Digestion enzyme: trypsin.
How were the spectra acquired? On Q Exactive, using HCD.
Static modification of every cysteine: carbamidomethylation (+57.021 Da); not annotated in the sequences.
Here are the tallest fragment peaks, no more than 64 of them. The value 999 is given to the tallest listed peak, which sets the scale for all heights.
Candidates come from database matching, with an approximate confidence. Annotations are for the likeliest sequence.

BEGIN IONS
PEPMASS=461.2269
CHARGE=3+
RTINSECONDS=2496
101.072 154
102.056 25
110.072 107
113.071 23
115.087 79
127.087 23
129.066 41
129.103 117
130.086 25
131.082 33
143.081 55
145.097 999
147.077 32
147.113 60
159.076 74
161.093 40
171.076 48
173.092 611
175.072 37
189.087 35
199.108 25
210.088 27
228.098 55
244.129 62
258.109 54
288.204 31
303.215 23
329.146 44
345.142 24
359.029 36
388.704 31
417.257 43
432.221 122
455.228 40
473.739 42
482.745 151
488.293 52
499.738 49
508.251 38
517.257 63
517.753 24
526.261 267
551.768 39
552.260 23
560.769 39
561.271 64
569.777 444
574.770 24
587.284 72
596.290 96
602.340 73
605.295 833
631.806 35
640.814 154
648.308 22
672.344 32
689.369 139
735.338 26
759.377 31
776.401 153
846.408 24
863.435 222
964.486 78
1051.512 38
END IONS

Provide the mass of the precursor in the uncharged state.
From (m/z − 1.00728) × 3 we get 1380.659 Da.

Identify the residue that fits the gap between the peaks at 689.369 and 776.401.
The residue mass of serine (S) is 87.032, which matches the gap of 87.032.

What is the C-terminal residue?
Lysine, i.e. K.

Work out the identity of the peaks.
147.113 [y1]; 303.215 [y2]; 417.257 [y3]; 488.293 [y4]; 602.340 [y5]; 689.369 [y6]; 776.401 [y7]; 388.704 [y7++]; 863.435 [y8]; 432.221 [y8++]; 964.486 [y9]; 482.745 [y9++]; 1051.512 [y10]; 526.261 [y10++]; 569.777 [y11++]; 605.295 [y12++]; 640.814 [y13++]; 173.092 [b2]; 244.129 [b3]; 129.103 [y1-H2O]; 130.086 [y1-NH3]; 672.344 [y6-NH3]; 759.377 [y7-NH3]; 846.408 [y8-NH3]; 473.739 [y9-H2O++]; 517.257 [y10-H2O++]; 517.753 [y10-NH3++]; 560.769 [y11-H2O++]; 596.290 [y12-H2O++]; 631.806 [y13-H2O++]; 145.097 [a2]; 455.228 [p-H2O+++]; 115.087 [int AA-CO]; 131.082 [int AS-CO]; 143.081 [int AA]; 147.077 [int SS-CO]; 159.076 [int AS]; 161.093 [int ST-CO]; 171.076 [int ST-H2O]; 175.072 [int SS]; 189.087 [int ST]

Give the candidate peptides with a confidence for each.
TAASSTSSSNANRK
ID confidence: high, 99%
Other candidates: -

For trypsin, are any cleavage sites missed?
1 missed, following R13.